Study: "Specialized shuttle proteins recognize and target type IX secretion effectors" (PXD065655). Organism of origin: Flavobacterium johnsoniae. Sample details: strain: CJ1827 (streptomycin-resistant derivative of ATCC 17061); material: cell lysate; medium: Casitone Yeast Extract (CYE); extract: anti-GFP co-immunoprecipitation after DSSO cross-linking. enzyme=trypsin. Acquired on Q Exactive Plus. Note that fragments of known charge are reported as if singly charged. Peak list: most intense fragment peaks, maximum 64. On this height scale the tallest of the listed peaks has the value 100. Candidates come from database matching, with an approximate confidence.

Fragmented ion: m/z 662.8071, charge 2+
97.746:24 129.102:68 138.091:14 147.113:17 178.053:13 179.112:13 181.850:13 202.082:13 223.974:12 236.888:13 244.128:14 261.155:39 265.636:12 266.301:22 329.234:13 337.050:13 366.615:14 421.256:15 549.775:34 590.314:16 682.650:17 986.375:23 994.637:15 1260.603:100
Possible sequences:
- SNEM(+15.99)EKSELNK (prob. 0.90)
Mods: oxidation on M4; Elemental formula: C52H89N15O23S; Intensity explained: 30%; Bond coverage: 4 of 10; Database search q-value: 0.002; Order not shown by the fragments: S1-N2, E3-K6, S7-L9
Annotated peaks: y1-H2O at 129.102; y1 at 147.113; b2 at 202.082; y2-NH3 at 244.128; y2 at 261.155; y5 at 590.314